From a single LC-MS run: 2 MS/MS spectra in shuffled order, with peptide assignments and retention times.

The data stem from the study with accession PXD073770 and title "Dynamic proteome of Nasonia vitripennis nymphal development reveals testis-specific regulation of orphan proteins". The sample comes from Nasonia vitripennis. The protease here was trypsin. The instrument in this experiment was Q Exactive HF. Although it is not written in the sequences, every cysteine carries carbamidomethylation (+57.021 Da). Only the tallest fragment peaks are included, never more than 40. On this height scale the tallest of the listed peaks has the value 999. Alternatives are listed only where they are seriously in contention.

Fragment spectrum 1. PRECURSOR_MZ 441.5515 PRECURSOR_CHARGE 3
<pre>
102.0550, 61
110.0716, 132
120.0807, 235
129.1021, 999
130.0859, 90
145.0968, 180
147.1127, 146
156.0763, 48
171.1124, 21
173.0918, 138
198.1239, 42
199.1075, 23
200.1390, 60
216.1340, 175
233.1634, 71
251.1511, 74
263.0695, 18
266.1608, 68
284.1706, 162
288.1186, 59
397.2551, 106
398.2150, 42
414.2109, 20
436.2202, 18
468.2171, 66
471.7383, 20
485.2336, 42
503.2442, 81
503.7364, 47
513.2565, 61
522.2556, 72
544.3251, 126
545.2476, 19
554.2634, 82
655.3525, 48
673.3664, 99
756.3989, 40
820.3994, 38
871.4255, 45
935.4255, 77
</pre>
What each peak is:
147.1127 → y1 +K
284.1706 → y2 +H
397.2551 → y3 +L
544.3251 → y4 +F
673.3664 → y5 +E
820.3994 → y6 +M[+15.9949]
935.4255 → y7 +D
468.2171 → y7++
503.7364 → y8++ +A
554.2634 → y9++ +T
216.1340 → b2 +SK
503.2442 → b5 +TAD
129.1021 → y1-H2O
130.0859 → y1-NH3
266.1608 → y2-H2O
655.3525 → y5-H2O
756.3989 → y6-CH4SO
871.4255 → y7-CH4SO
436.2202 → y7-CH4SO++
471.7383 → y8-CH4SO++
198.1239 → b2-H2O
199.1075 → b2-NH3
485.2336 → b5-H2O
145.0968 → int. TA-CO
173.0918 → int. TA
251.1511 → int. LH
263.0695 → int. DM[+15.9949]
288.1186 → int. TAD
398.2150 → int. FLH
102.0550 → imm E
110.0716 → imm H
120.0807 → imm F
Peptide call: SKTADM[+15.9949]EFLHK
Reliability: near certain, 99%
Alternatives: none found
tR = 17.5 min

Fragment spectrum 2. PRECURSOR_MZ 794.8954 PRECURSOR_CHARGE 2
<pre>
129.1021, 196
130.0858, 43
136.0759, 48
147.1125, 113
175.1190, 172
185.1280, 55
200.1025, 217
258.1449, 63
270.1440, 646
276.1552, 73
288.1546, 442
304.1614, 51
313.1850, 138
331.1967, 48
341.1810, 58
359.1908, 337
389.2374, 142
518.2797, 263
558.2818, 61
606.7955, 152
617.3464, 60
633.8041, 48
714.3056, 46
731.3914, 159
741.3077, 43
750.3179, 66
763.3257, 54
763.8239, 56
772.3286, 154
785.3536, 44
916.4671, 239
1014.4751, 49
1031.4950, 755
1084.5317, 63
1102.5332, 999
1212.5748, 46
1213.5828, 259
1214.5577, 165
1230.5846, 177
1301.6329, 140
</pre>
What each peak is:
147.1125 → y1 +K
276.1552 → y2 +E
389.2374 → y3 +L
518.2797 → y4 +E
617.3464 → y5 +V
731.3914 → y6 +N
916.4671 → y8 +GQ
1031.4950 → y9 +N[+0.9840]
1102.5332 → y10 +A
1230.5846 → y11 +Q
1301.6329 → y12 +A
288.1546 → b3 +SSL
359.1908 → b4 +A
558.2818 → b6 +QA
129.1021 → y1-H2O
130.0858 → y1-NH3
258.1449 → y2-H2O
1014.4751 → y9-NH3
1084.5317 → y10-H2O
1212.5748 → y11-H2O
606.7955 → y11-H2O++
270.1440 → b3-H2O
341.1810 → b4-H2O
331.1967 → a4
185.1280 → int. LA
200.1025 → int. AQ
313.1850 → int. LAQ
Peptide call: SSLAQAN[+0.9840]GQNVELEK
Reliability: near certain, 99%
Alternatives: none found
tR = 37.7 min